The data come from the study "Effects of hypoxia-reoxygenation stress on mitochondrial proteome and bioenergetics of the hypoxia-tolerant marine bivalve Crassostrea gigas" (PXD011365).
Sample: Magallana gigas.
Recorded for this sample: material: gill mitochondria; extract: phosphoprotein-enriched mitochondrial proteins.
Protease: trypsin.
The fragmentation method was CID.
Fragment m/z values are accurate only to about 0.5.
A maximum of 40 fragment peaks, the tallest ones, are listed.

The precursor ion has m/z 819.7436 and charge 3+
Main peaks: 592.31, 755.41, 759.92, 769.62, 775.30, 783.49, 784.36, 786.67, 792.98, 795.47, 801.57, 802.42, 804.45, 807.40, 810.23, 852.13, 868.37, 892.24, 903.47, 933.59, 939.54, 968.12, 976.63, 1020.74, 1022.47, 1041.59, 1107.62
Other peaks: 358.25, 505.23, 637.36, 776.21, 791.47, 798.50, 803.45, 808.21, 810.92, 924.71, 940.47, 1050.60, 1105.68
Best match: DPYISDIVDTATQVALYSFNPK
How sure: 0.90
Other possibilities: none
Mods: none; Formula: C112H169N25O37; Share of listed intensity explained: 57%; Bond coverage: 10 of 21; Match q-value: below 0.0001; Measured neutral mass: 2456.209 Da; Order taken from the database: D1-Y3, I4-I7, D9-V14, P21-K22
Peaks accounted for:
- y19²⁺, 1041.59
- b15²⁺, 795.47
- b14²⁺, 759.92
- b16²⁺, 852.13
- b17²⁺, 933.59
- y6, 755.41
- b20²⁺, 1107.62
- b7, 804.45
- y8, 939.54
- y7, 868.37
- y5, 592.31
- b8, 903.47
- b18-H2O²⁺, 968.12
- b15-H2O²⁺, 786.67
- b19²⁺, 1050.60
- y3, 358.25
- y8 iso1, 940.47
- y4, 505.23
- b12-H2O²⁺, 637.36
- b17-H2O²⁺, 924.71